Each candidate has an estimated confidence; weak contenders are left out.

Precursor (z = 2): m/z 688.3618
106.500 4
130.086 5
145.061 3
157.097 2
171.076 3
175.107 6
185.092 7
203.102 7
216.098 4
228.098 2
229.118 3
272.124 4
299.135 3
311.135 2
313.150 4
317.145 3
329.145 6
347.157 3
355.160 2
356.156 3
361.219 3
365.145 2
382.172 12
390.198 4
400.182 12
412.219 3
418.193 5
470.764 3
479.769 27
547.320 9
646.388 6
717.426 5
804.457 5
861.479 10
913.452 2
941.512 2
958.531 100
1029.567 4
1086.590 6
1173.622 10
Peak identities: 361.22 [y3 +SVR], 547.32 [y5 +SV], 646.39 [y6 +V], 717.43 [y7 +A], 804.46 [y8 +S], 861.48 [y9 +G], 958.53 [y10 +P], 479.77 [y10(2+)], 1029.57 [y11 +A], 1086.59 [y12 +G], 1173.62 [y13 +S], 203.10 [b2 +TT], 347.16 [b4 +SG], 418.19 [b5 +A], 941.51 [y10-17], 470.76 [y10-18(2+)], 185.09 [b2-18], 272.12 [b3-18], 329.15 [b4-18], 400.18 [b5-18], 175.11 [a2], 390.20 [a5], 145.06 [internal SG], 216.10 [internal SGA], 313.15 [internal SGAP], 317.15 [internal TSGA], 412.22 [internal PGSAV]
Best hit: TTSGAPGSAVSVSVR - almost certain
Modifications: none; Monoisotopic mass: 1374.7103 Da; Precursor error: -0.9 ppm; From protein: TonB-dependent receptor, plug (PBR_0363, D8DY14); Measured neutral mass: 1374.709 Da; Termini: one end was not made by the enzyme; Order not fixed by the main ion series: S11-V12, S13-R15

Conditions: Organism: Segatella baroniae B14. Sample details: strain: B14; material: cells; medium: M2-B. Enzyme: trypsin. Acquisition: HCD on Q Exactive HF.